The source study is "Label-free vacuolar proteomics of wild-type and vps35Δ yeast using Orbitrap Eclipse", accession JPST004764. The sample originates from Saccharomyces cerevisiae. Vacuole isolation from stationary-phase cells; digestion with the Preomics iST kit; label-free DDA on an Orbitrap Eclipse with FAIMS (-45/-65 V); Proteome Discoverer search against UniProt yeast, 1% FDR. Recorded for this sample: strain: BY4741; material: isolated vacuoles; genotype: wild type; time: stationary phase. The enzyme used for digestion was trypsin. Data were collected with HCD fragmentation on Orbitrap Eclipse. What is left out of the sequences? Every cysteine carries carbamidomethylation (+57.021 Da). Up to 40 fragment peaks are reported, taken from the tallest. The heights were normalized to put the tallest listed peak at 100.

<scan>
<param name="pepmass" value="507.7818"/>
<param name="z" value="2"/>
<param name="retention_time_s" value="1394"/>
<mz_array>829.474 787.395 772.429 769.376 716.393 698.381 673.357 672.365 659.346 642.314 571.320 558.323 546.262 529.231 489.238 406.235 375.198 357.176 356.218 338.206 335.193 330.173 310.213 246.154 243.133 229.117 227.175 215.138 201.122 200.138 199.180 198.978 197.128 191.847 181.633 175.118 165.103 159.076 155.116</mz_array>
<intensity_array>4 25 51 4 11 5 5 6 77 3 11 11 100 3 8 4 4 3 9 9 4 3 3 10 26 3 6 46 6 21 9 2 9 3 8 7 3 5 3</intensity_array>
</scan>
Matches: {"EIILGNEAR": "99%"}
Modified residues: none
Precursor error: -1.5 ppm
Explained intensity: 70%
Bonds covered: 7 of 8
From protein: Mannosyl-oligosaccharide glucosidase (CWH41, P53008)
Protein positions: 462-470
Organism: Saccharomyces cerevisiae
Marked peaks: {"y1": 175.12, "int(II-CO)": 199.18, "a2": 215.14, "int(II)": 227.18, "b2": 243.13, "y2": 246.15, "y6++": 330.17, "b3-H2O": 338.21, "b3": 356.22, "y3": 375.20, "y4": 489.24, "y5-NH3": 529.23, "y5": 546.26, "y6-NH3": 642.31, "y6": 659.35, "y7": 772.43}